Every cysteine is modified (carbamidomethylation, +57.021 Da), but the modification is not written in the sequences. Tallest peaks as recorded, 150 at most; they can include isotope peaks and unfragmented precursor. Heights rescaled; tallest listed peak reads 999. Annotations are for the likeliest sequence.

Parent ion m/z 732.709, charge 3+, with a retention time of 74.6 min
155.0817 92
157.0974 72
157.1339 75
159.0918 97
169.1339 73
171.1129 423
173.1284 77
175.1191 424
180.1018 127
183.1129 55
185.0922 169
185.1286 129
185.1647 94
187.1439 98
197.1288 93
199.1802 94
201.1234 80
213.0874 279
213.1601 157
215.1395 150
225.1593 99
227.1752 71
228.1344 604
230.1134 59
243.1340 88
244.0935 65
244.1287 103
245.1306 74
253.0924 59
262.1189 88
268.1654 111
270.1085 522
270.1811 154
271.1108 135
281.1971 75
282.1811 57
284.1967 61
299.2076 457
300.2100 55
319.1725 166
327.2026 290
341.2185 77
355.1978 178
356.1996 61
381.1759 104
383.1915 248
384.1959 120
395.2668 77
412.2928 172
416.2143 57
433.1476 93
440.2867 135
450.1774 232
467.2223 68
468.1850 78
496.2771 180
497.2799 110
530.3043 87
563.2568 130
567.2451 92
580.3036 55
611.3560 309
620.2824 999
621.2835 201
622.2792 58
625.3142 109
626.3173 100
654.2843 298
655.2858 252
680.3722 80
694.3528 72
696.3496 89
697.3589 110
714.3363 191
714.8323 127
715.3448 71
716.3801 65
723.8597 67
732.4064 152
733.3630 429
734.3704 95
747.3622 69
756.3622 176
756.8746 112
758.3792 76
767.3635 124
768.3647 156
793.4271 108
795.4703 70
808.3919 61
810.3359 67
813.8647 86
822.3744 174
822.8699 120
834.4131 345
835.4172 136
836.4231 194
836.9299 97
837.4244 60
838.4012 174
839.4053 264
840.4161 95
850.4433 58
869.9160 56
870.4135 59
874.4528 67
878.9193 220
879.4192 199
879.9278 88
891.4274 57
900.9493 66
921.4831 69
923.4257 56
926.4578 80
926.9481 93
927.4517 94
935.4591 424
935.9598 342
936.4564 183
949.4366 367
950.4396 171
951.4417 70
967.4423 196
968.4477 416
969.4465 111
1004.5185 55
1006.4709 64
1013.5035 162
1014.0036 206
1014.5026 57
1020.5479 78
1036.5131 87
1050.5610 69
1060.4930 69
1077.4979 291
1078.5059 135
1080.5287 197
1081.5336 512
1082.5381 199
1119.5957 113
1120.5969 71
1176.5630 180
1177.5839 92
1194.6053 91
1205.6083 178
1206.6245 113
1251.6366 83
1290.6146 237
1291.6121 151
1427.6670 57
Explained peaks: 175.1191 = y1 | 450.1774 = y3 | 563.2568 = y4 | 620.2824 = y5 | 834.4131 = y7 | 949.4366 = y8 | 1077.4979 = y9 | 1176.5630 = y10 | 1290.6146 = y11 | 1427.6670 = y12 | 714.3363 = y12 2+ | 822.3744 = y14 2+ | 878.9193 = y15 2+ | 935.4591 = y16 2+ | 1013.5035 = y18 2+ | 171.1129 = b2 | 228.1344 = b3 | 327.2026 = b4 | 440.2867 = b5 | 1020.5479 = b10 | 433.1476 = y3-NH3 | 813.8647 = y14-NH3 2+ | 869.9160 = y15-H2O 2+ | 926.4578 = y16-H2O 2+ | 926.9481 = y16-NH3 2+ | 723.8597 = b14-NH3 2+ | 299.2076 = a4 | 412.2928 = a5 | 270.1811 = int. LGV | 284.1967 = int. LGI | 467.2223 = int. ITDH | 468.1850 = int. TDHN | 300.2100 = a4 isotope | 621.2835 = y5 isotope | 714.8323 = y12 2+ isotope | 822.8699 = y14 2+ isotope | 835.4172 = y7 isotope | 870.4135 = y15-H2O 2+ isotope | 879.4192 = y15 2+ isotope | 879.9278 = y15 2+ 2nd isotope | 927.4517 = y16-NH3 2+ isotope | 935.9598 = y16 2+ isotope | 936.4564 = y16 2+ 2nd isotope | 950.4396 = y8 isotope | 951.4417 = y8 2nd isotope | 1014.0036 = y18 2+ isotope | 1014.5026 = y18 2+ 2nd isotope | 1078.5059 = y9 isotope | 1291.6121 = y11 isotope
Rank 1: GLGVLITDHNVQDTLGICDR, 99%
Molecular formula: C92H154N28O32S
Calculated monoisotopic mass: 2195.1005 Da
Intensity explained: 44%
Bond coverage: 15 of 19
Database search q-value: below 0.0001
Protein: Lipopolysaccharide export system ATP-binding protein LptB (MXAN_1060, Q1DDF2)
Residues: 189-208
Protein's organism: Myxococcus xanthus
Precursor neutral mass: 2195.105 Da
Stretches of unproven order: G1-L2, T7-D8, T14-L15, C18-D19

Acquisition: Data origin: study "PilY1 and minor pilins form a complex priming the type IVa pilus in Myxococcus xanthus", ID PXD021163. Sample organism: Myxococcus xanthus DK 1622. Conditions of this sample: strain: DK1622 derivative. Digested with trypsin. The experiment used Q Exactive as its mass spectrometer.